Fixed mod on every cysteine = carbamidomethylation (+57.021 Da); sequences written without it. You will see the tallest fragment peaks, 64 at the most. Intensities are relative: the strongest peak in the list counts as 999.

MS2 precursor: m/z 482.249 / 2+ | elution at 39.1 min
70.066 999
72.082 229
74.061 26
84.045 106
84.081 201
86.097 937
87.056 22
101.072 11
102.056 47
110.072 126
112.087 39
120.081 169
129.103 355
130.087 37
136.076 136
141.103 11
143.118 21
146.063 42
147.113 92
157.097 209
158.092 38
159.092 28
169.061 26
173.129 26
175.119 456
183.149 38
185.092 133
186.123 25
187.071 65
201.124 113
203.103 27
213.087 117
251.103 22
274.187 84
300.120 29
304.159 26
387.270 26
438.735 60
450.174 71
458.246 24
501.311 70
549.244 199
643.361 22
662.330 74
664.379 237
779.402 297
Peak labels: 175.119 -> y1+, 274.187 -> y2+, 387.270 -> y3+, 501.311 -> y4+, 664.379 -> y5+, 779.402 -> y6+, 438.735 -> y7++, 185.092 -> b2+, 300.120 -> b3+, 158.092 -> y1-NH3+, 157.097 -> a2+, 213.087 -> int. PD, 70.066 -> P immonium, 72.082 -> V immonium, 86.097 -> L/I immonium, 87.056 -> N immonium, 112.087 -> R-NH3 immonium, 136.076 -> Y immonium
Peptide: SPDYNLVR [99%]
Mods: none
Molecular formula: C42H66N12O14
Explained intensity: 67%
Bond coverage: 7 of 7
Stretches of unproven order: none

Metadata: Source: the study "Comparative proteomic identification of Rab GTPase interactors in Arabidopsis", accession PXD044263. Sample from Arabidopsis thaliana. Recorded for this sample: strain: Col-0; material: roots; treatment: naphthyl acetic acid; dose: 5 µM; time: 3 days after treatment (17 days growth); medium: 0.3x Murashige and Skoog, 1% sucrose, liquid; extract: anti-GFP co-immunoprecipitation of crosslinked microsomes. Protein cleavage by trypsin. Analysis was carried out on Q Exactive.